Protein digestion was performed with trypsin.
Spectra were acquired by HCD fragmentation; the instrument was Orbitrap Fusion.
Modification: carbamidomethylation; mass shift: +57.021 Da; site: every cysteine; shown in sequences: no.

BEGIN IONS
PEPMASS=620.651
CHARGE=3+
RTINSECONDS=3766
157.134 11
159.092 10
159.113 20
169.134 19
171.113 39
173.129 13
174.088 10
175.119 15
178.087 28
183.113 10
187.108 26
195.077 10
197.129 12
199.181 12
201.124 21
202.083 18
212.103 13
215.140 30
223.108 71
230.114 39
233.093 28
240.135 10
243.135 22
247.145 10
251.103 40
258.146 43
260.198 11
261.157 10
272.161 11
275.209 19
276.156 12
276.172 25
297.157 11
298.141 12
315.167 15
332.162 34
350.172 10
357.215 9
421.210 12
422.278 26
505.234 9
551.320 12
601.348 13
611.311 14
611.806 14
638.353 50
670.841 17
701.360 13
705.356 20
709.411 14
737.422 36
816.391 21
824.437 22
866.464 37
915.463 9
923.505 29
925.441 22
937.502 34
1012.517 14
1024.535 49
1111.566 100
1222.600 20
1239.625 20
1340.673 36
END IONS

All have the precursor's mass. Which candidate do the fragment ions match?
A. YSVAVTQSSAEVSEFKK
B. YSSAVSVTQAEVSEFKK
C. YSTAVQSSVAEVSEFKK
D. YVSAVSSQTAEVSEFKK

A
Series b and y, matched ions: 16 for A, 9 for B, 9 for C and 12 for D.

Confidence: 0.99
What each peak is: 159.113 is internal SV-CO, 171.113 is internal VA, 173.129 is internal VT-CO, 183.113 is internal VT-H2O, 187.108 is internal SV, 201.124 is internal VT, 212.103 is internal TQ-H2O, 223.108 is a2, 230.114 is internal TQ, 233.093 is b2-H2O, 240.135 is internal SVA-H2O, 251.103 is b2, 258.146 is internal SVA, 272.161 is internal AVT, 275.209 is y2, 276.172 is internal FK, 332.162 is b3-H2O, 350.172 is b3, 357.215 is internal SVAV, 421.210 is b4, 422.278 is y3, 551.320 is y4, 611.311 is y11-H2O++, 611.806 is y11-NH3++, 638.353 is y5, 670.841 is y12++, 737.422 is y6, 866.464 is y7, 937.502 is y8, 1024.535 is y9, 1111.566 is y10, 1222.600 is b12, 1239.625 is y11, 1340.673 is y12